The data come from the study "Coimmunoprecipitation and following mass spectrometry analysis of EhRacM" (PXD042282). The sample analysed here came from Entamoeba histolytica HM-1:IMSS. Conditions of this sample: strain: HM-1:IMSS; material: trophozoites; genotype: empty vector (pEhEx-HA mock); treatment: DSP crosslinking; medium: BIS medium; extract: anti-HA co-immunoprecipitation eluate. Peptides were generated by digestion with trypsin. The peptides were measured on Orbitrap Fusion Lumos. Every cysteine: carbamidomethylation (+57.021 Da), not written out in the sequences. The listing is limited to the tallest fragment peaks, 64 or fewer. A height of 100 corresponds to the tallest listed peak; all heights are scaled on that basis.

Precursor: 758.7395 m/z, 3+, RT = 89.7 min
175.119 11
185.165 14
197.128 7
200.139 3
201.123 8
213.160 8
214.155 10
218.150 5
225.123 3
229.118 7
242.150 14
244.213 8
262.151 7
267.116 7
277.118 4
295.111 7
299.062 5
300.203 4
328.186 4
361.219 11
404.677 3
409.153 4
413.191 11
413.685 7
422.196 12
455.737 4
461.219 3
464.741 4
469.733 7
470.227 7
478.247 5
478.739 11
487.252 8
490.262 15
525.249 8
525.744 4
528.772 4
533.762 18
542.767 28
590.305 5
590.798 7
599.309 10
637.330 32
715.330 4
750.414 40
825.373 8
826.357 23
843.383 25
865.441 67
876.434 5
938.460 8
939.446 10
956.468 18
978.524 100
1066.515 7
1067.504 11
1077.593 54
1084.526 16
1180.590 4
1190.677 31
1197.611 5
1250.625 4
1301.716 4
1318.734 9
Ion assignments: y1 (175.119) | internal LV-CO (185.165) | internal DL-CO (201.123) | internal LV (213.160) | a2 (214.155) | b2-NH3 (225.123) | internal DL (229.118) | b2 (242.150) | y2 (262.151) | internal FE (277.118) | internal VID (328.186) | y3 (361.219) | b7-H2O 2+ (413.191) | b7-NH3 2+ (413.685) | b7 2+ (422.196) | b8-H2O 2+ (469.733) | b8-NH3 2+ (470.227) | b8 2+ (478.739) | y4 (490.262) | b9-H2O 2+ (533.762) | b9 2+ (542.767) | b10-H2O 2+ (590.305) | b10-NH3 2+ (590.798) | b10 2+ (599.309) | y5 (637.330) | y6 (750.414) | b7-H2O (825.373) | b7-NH3 (826.357) | b7 (843.383) | y7 (865.441) | b8-H2O (938.460) | b8-NH3 (939.446) | b8 (956.468) | y8 (978.524) | b9-H2O (1066.515) | b9-NH3 (1067.504) | y9 (1077.593) | b9 (1084.526) | b10-NH3 (1180.590) | y10 (1190.677) | b10 (1197.611) | y11-NH3 (1301.716) | y11 (1318.734)
Best match: QLKDENDLQLVIDLFEVSR [0.99]
Mods: none; Matched intensity: 87%; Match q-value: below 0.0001; Protein match: Ral GTPase-activating protein subunit alpha/beta N-terminal domain-containing protein (EHI_140360, C4M484); Residues: 485-503; Taxon: Entamoeba histolytica; Measured neutral mass: 2273.197 Da; Residues whose order the peaks leave open: Q1-L2, K3-D7